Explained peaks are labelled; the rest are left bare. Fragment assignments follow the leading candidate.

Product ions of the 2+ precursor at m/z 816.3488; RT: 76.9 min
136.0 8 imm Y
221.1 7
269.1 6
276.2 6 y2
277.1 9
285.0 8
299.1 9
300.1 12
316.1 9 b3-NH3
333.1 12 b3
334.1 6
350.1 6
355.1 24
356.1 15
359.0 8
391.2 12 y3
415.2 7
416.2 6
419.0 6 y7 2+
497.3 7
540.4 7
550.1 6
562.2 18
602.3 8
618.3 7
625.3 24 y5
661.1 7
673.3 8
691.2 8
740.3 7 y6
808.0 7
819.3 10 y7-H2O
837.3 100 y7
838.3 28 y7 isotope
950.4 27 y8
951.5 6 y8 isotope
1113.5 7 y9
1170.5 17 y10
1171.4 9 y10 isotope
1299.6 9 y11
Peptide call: NAM[Oxidation]EGYIPDSFDEK
Confidence in the match: very high, 99%
Alternatives: none close
Calculated monoisotopic mass: 1630.6821 Da
Share of listed intensity explained: 59%
Backbone bonds with an ion: 9 of 13
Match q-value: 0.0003
From protein: Leucine-rich repeat-containing N-terminal plant-type domain-containing protein (A0A3Q7JMX3)
Taxon: Solanum lycopersicum
Measured neutral mass: 1630.683 Da
Order not shown by the fragments: N1-M3, S10-F11, E13-K14

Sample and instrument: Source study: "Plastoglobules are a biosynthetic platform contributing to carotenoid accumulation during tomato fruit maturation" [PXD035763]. Sample from Solanum lycopersicum. Sample conditions: strain: Micro-Tom; material: fruit plastoglobules. Proteolytic enzyme: trypsin. The mass spectrometer used for acquisition was Orbitrap Exploris 480. The fragment scans are low resolution (about ±0.5 m/z).